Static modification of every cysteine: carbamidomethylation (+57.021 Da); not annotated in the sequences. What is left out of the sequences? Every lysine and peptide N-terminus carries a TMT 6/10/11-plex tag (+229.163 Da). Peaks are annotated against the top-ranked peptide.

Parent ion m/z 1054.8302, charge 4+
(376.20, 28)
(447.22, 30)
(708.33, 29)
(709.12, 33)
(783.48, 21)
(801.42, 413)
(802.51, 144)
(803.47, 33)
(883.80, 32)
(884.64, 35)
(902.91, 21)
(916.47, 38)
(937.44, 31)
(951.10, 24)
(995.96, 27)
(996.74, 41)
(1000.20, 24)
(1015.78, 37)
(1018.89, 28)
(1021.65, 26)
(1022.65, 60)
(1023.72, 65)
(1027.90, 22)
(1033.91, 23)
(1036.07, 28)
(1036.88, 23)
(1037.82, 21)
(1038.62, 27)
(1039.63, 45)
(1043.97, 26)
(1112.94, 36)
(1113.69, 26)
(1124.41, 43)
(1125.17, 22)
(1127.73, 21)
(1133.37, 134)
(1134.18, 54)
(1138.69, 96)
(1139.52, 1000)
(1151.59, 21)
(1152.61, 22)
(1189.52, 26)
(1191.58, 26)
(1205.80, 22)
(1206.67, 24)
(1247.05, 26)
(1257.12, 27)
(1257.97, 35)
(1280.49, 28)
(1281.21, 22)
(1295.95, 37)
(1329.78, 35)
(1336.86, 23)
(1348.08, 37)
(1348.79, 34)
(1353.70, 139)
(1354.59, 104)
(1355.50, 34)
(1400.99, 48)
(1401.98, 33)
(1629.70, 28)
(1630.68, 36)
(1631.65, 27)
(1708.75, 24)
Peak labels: 376.20: y1+ +K, 447.22: y2+ +A, 801.42: y6+, 916.47: y7+ +D, 937.44: b6+, 1038.62: b7+ +T, 1151.59: b8+ +I, 1113.69: b16++, 1206.67: b17++ +W, 1336.86: b19++ +FL, 1139.52: b24+++, 783.48: y6-H2O+, 1133.37: b24-H2O+++ or b8-H2O+, 802.51: y6+ iso1
Potential peptides:
#1 TFTTQETITN(deam)AETAKEWFLEAAKDPSAVAK - uncertain
#2 TFTTQETITNAETAKEWFLEAAKDPSAVAK picked at isotope +1 - outside chance
#3 TFTTQ(deam)ETITNAETAKEWFLEAAKDPSAVAK - outside chance
Precursor neutral mass: 4215.292 Da

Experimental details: The sample derives from Mus musculus. Recorded for this sample: method: TMT labelled, phosphopeptide enrichment, LC-MS/MS. The digest was prepared with trypsin. Fragmentation technique: CID. Fragment tolerance: 0.5 m/z.